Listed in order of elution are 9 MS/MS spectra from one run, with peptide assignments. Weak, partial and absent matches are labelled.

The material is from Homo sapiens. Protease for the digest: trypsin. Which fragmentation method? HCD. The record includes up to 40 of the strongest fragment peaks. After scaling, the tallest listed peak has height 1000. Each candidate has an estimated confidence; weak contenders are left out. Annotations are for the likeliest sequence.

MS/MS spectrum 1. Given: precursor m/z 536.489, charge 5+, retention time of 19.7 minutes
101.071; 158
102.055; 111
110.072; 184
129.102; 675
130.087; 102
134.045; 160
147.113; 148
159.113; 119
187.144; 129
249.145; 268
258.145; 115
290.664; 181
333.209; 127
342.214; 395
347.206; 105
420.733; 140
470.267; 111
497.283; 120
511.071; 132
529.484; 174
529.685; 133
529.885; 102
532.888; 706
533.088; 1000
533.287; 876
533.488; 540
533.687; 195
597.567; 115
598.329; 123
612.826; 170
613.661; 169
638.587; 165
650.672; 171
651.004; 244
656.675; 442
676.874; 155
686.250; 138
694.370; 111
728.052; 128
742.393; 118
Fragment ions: immonium Q 101.071, immonium E 102.055, immonium H 110.072, y1-H2O 129.102, y1-NH3 130.087, y1 147.113, b4²⁺ 249.145, y2-NH3 258.145, b5-H2O²⁺ 290.664, b6-H2O²⁺ 347.206, b7²⁺ 420.733, b8²⁺ 470.267, b4 497.283, prec-H2O⁵⁺ 532.888, prec-NH3⁵⁺ 533.088, prec-NH3⁵⁺ 13C 533.287, prec-NH3⁵⁺ 13C2 533.488, prec-NH3⁵⁺ 13C3 533.687, b5 598.329, y10²⁺ 612.826, y15³⁺ 613.661, y16³⁺ 656.675, y11²⁺ 676.874, y17³⁺ 694.370, y18³⁺ 728.052, y12²⁺ 742.393
Proposed sequence: RKPDTIEVQQMKAQAREEKHQK [90%]
Modified residues: none; Molecular formula: C112H192N38O36S; Backbone bonds with an ion: 9 of 21; Neutral mass: 2677.409 Da

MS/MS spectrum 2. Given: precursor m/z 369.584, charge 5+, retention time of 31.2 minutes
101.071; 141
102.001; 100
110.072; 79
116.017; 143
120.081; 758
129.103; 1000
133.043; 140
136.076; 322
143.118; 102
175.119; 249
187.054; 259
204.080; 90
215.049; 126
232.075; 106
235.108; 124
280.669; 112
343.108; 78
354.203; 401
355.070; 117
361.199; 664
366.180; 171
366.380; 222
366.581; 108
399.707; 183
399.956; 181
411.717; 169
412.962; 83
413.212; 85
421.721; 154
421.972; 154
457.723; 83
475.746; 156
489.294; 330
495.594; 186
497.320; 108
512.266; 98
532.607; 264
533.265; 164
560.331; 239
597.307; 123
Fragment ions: immonium Q 101.071, immonium F 120.081, a1 133.043, immonium Y 136.076, y1 175.119, a2 204.080, b2 232.075, y4²⁺ 280.669, b3-NH3 343.108, y5²⁺ 354.203, y2 361.199, prec-NH3⁵⁺ 366.180, prec-NH3⁵⁺ 13C 366.380, prec-NH3⁵⁺ 13C2 366.581, y6²⁺ 411.717, y8²⁺ 475.746, y3 489.294, y12³⁺ 495.594, y9²⁺ 533.265, y4 560.331, y10²⁺ 597.307
Proposed sequence: C(cam)AQYKKDGADFAKWR [99%]
Modified residues: carbamidomethylation on C1; Molecular formula: C82H122N24O23S; Backbone bonds with an ion: 11 of 14; Neutral mass: 1842.884 Da

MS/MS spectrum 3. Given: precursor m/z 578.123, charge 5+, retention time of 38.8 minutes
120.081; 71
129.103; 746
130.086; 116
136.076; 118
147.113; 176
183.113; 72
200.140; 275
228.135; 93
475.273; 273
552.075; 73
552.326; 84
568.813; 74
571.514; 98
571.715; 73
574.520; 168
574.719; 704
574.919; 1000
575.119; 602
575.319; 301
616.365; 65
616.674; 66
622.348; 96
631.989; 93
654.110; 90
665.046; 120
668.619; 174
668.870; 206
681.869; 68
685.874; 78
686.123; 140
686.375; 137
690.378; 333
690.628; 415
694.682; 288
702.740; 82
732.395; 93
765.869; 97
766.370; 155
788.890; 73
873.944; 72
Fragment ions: y1-H2O 129.103, y1-NH3 130.086, y1 147.113, y11³⁺ 475.273, prec-H2O⁵⁺ 574.520, prec-NH3⁵⁺ 574.719, prec-NH3⁵⁺ 13C 574.919, prec-NH3⁵⁺ 13C2 575.119, prec-NH3⁵⁺ 13C3 575.319, y5 616.365, y15³⁺ 622.348, y16³⁺ 665.046, y17³⁺ 702.740, b13²⁺ 732.395
Proposed sequence: KSHEAEVLKQLAEKREHEKEVLQK [90%]
Modified residues: none; Molecular formula: C125H212N38O40; Backbone bonds with an ion: 6 of 23; Species: Homo sapiens; Neutral mass: 2885.579 Da

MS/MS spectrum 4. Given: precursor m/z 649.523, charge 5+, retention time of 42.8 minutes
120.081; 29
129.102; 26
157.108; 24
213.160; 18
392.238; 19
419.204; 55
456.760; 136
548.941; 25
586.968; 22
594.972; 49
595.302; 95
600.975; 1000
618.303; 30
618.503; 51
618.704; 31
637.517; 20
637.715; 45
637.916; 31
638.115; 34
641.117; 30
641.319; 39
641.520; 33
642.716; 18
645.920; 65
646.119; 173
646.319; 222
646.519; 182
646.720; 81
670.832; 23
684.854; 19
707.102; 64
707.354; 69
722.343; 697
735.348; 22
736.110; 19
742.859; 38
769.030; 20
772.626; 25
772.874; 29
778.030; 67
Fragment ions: immonium F 120.081, y1-H2O 157.108, y6²⁺ 392.238, b3 419.204, y7²⁺ 456.760, y14³⁺ 600.975, prec-H2O⁵⁺ 645.920, prec-NH3⁵⁺ 646.119, prec-NH3⁵⁺ 13C 646.319, prec-NH3⁵⁺ 13C2 646.519, prec-NH3⁵⁺ 13C3 646.720, y11²⁺ 684.854, b13²⁺ 722.343, y19³⁺ 769.030, b20³⁺ 778.030
Proposed sequence: FRDGPPLRGSNMDFREPTEEERAQRPR [60%]
Neutral mass: 3242.579 Da

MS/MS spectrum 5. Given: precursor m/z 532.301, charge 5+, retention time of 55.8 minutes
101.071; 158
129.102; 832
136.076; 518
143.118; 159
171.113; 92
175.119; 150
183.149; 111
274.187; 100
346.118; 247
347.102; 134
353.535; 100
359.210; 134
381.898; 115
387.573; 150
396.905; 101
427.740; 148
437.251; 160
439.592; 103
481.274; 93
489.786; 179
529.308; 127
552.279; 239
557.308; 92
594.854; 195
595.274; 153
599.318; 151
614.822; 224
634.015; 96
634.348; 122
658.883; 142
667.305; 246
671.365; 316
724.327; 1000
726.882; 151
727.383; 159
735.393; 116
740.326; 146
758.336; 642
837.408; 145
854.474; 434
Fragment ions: immonium Q 101.071, y1-H2O 129.102, b9³⁺ 359.210, b10³⁺ 396.905, y7²⁺ 427.740, b11³⁺ 439.592, b8-NH3²⁺ 481.274, b8²⁺ 489.786, y4 529.308, y9²⁺ 557.308, b10²⁺ 594.854, y10²⁺ 614.822, b11²⁺ 658.883, y11²⁺ 671.365, y12-NH3²⁺ 726.882, y12-NH3²⁺ 13C 727.383, y12²⁺ 735.393, y7 854.474
Proposed sequence: KGNKHKWVPLQIDMKPEVPREK [90%]
Modified residues: none; Molecular formula: C120H197N35O31S; Backbone bonds with an ion: 8 of 21; Species: Homo sapiens; Neutral mass: 2656.469 Da

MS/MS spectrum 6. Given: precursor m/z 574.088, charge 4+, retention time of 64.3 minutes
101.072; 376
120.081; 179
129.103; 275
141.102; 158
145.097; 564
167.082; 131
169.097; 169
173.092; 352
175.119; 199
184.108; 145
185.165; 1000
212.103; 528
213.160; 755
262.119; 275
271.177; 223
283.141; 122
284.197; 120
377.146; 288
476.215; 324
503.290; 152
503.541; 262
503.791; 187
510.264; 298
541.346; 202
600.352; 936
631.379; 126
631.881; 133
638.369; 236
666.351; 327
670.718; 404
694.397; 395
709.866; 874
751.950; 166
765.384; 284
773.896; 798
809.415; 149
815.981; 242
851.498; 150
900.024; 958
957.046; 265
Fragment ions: immonium Q 101.072, int. AP-CO 141.102, int. AP 169.097, y1 175.119, int. PN-CO 184.108, a2 185.165, int. PN 212.103, b2 213.160, y5²⁺ 271.177, int. APN 283.141, b3 284.197, y19⁴⁺ 503.290, y19⁴⁺ 13C 503.541, y19⁴⁺ 13C2 503.791, y5 541.346, y17³⁺ 600.352, y12²⁺ 631.379, y12²⁺ 13C 631.881, y18³⁺ 638.369, y19³⁺ 670.718, y20³⁺ 694.397, y14²⁺ 751.950, y15²⁺ 815.981, y16²⁺ 851.498, y17²⁺ 900.024, y18²⁺ 957.046
Proposed sequence: VIAPNPAQLQGQRGPPKPGLVR [90%]
Modified residues: none; Molecular formula: C102H173N33O27; Backbone bonds with an ion: 10 of 21; Species: Homo sapiens; Neutral mass: 2292.323 Da

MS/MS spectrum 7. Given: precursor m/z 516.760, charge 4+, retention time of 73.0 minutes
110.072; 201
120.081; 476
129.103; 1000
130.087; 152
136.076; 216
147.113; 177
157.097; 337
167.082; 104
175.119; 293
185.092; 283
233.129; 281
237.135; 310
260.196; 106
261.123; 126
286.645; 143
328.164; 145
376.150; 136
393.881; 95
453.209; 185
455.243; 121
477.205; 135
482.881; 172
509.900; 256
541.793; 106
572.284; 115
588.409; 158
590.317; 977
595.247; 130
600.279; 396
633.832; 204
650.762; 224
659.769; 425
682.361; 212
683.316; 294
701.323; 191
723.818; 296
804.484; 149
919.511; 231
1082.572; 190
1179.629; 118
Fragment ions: immonium H 110.072, immonium F 120.081, y1-H2O 129.103, y1-NH3 130.087, immonium Y 136.076, y1 147.113, int. PS-CO 157.097, int. PS-H2O 167.082, int. PS 185.092, int. PY-CO 233.129, b2 237.135, y2 260.196, int. PY 261.123, int. PYD 376.150, y10³⁺ 393.881, b4 453.209, y12³⁺ 455.243, y9²⁺ 541.793, a5 572.284, y5 588.409, y10²⁺ 590.317, b5 600.279, y11²⁺ 633.832, y12²⁺ 682.361, b6-H2O 683.316, b6 701.323, y7 804.484, y8 919.511, y9 1082.572, y10 1179.629
Proposed sequence: VHTDFTPSPYDTDSLKIK [75%]; alternatively VHTDFTPSPYDTDSLKLK [15%]
Mass alone cannot separate the I and L versions.
Neutral mass: 2063.011 Da

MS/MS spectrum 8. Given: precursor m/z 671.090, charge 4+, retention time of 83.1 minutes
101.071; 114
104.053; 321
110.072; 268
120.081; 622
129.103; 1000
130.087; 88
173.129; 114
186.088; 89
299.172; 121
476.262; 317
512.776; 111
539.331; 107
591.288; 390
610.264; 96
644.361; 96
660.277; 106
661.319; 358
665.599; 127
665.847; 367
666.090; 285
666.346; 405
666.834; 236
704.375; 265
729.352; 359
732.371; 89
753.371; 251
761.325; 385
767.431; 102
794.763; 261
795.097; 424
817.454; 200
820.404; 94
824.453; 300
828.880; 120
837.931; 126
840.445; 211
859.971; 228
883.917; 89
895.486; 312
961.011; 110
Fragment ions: immonium Q 101.071, immonium M 104.053, immonium F 120.081, int. AN 186.088, y4 476.262, y5 591.288, b11²⁺ 610.264, b5 660.277, prec-NH3⁴⁺ 666.834, y6 704.375, b6 761.325, y13²⁺ 767.431, y7 817.454, y14²⁺ 824.453, y15²⁺ 859.971, y16²⁺ 895.486, y17²⁺ 961.011
Proposed sequence: REMDQTMAANAQKNKFLIDGFPR [99%]
Modified residues: none; Molecular formula: C115H185N35O35S2; Backbone bonds with an ion: 11 of 22; Species: Homo sapiens; Neutral mass: 2680.331 Da

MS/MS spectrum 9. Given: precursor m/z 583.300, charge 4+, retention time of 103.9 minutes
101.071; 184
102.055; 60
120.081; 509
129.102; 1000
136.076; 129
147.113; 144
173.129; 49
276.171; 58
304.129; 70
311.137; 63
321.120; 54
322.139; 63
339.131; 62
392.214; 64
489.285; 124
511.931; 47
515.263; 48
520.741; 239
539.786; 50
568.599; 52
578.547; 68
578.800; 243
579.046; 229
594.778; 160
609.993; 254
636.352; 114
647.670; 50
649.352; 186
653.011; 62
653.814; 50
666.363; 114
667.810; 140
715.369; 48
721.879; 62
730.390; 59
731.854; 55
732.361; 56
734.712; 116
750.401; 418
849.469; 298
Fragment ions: a1 101.071, immonium F 120.081, y1-H2O 129.102, y1 147.113, int. FK 276.171, y4 392.214, y10²⁺ 489.285, b10-H2O²⁺ 520.741, prec-H2O⁴⁺ 578.547, prec-NH3⁴⁺ 578.800, prec-NH3⁴⁺ 13C 579.046, y17³⁺ 609.993, y12²⁺ 636.352, y7 649.352, b12-H2O²⁺ 667.810, y20³⁺ 715.369, b13-H2O²⁺ 731.854, b13-H2O²⁺ 13C 732.361, y8 750.401, y9 849.469
Proposed sequence: QGSTQGRLDDFFKVTGSLSSAK picked at isotope +1 [85%]
Modified residues: none; Molecular formula: C100H161N29O35; Backbone bonds with an ion: 9 of 21; Species: Homo sapiens; Neutral mass: 2329.171 Da (M+1 peak)